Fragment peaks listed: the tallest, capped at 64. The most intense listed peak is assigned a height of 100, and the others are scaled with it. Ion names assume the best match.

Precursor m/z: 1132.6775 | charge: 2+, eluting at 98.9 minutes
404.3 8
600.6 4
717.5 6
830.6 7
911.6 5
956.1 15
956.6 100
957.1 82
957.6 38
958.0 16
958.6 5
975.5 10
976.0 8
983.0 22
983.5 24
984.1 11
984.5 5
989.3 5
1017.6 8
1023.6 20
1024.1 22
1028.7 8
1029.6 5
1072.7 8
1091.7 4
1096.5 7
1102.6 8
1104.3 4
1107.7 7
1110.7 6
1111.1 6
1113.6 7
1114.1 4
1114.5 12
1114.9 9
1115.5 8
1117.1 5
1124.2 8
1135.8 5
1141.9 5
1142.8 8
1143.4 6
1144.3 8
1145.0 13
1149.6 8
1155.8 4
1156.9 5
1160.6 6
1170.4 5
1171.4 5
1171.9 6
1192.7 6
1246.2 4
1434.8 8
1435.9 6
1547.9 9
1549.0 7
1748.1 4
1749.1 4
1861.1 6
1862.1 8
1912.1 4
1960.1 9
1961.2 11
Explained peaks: [(1091.7, "y6"), (1192.7, "y7 +T"), (1434.8, "y9 +NQ"), (1547.9, "y10 +I"), (1748.1, "y12 +TV"), (1861.1, "y13 +L"), (404.3, "b1 +[iTRAQ8plex]-V"), (717.5, "b4 +LTV"), (830.6, "b5 +I"), (1072.7, "b7 +NQ"), (600.6, "b3-18"), (1155.8, "b8-18"), (1960.1, "b12-17"), (1435.9, "y9+i"), (1549.0, "y10+i"), (1749.1, "y12+i"), (1862.1, "y13+i"), (1961.2, "b12-17+i")]
Peptide call: [iTRAQ8plex]-VLTVINQTQK[iTRAQ8plex]ENLR
Estimated confidence: 90%
Next best: n/a
Mods: an iTRAQ 8-plex tag on the N-terminus and an iTRAQ 8-plex tag on K10
Elemental formula: C85[13C]14H174N28[15N]2O29
Monoisotopic mass: 2263.3473 Da
Mass error: -3.0 ppm
Explained intensity: 17%
Bond coverage: 6 of 13
Measured neutral mass: 2263.340 Da

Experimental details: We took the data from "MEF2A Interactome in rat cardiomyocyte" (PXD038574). Derived from Rattus norvegicus. Experimental condition: strain: Sprague Dawley; material: primary neonatal cardiomyocytes; treatment: anti-Flag immunoprecipitation; medium: DMEM/F12 with 10% fetal bovine serum; mixed conditions: 3 Flag-MEF2A transfected and 3 non-transfected control IPs. The peptides come from proteins digested with trypsin. Which instrument and fragmentation? Orbitrap Fusion and CID. Low-resolution MS/MS; allow 0.5 m/z on fragment masses.